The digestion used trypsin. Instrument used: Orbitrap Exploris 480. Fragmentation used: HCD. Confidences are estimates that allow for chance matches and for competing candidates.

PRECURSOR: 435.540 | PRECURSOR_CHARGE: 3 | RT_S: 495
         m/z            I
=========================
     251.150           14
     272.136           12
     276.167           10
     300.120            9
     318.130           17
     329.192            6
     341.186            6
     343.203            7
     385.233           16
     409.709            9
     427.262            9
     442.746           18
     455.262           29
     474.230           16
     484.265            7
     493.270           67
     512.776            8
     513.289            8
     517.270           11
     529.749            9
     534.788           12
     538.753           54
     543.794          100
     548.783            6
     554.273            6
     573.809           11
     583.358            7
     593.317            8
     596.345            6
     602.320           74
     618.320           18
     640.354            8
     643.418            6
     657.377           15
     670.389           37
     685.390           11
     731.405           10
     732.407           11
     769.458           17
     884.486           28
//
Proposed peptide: DLEEQREETR - 90%
Molecular formula: C51H85N17O23
Monoisotopic mass: 1303.6004 Da
Bonds covered: 4 of 9
What each peak is:
276.167: y2
409.709: y6 2+
474.230: y7 2+
529.749: y8-H2O 2+
538.753: y8 2+